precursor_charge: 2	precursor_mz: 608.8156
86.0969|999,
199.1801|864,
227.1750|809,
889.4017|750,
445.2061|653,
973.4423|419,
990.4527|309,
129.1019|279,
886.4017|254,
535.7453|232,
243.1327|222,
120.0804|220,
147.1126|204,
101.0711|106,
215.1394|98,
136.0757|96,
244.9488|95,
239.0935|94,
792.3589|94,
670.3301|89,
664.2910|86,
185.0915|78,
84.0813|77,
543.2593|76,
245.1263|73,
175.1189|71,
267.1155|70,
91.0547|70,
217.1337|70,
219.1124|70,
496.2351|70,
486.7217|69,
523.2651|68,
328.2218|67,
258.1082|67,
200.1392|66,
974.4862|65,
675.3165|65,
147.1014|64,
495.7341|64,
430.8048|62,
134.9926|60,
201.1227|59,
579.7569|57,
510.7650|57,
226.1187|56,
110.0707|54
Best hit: LLTPQDMEAAK
ID confidence: secure
Mods: none | Chemical formula: C52H89N13O18S | Monoisotopic mass: 1215.6169 Da | Mass error: -0.2 ppm | Backbone bonds with an ion: 5 of 10 | Source protein: Mediator of RNA polymerase II transcription subunit 15 (GAL11, P19659) | Neutral mass: 1215.617 Da | Residues whose order the peaks leave open: D6-A10
Fragment assignments:
* 84.0813 = immonium K-NH3
* 86.0969 = immonium L/I
* 101.0711 = immonium Q
* 129.1019 = y1-H2O
* 147.1126 = y1
* 199.1801 = a2
* 200.1392 = y2-H2O
* 201.1227 = y2-NH3
* 215.1394 = internal LT
* 226.1187 = internal PQ
* 227.1750 = b2
* 328.2218 = b3
* 445.2061 = y8++
* 486.7217 = y9-H2O++
* 495.7341 = y9++
* 496.2351 = y9++ M+1
* 543.2593 = y10-H2O++
* 664.2910 = y6
* 792.3589 = y7
* 889.4017 = y8
* 990.4527 = y9

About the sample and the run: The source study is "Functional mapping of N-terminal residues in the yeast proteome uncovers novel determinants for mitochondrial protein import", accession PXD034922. The sample was prepared from Saccharomyces cerevisiae. IgG affinity purification of protein A-tagged NAT subunits with ribosomes; overnight trypsin digestion; nanoLC C18 50 cm column, 98 min gradient; Q Exactive Plus, positive mode, Top20 data-dependent HCD. Recorded for this sample: strain: BY4741; material: cells; genotype: NAT3-protein A tagged; treatment: bait Nat3p (NatB); extract: IgG affinity purification of translating ribosomes (sel-TRAP). Proteins were proteolysed with trypsin. Ions fragmented via HCD.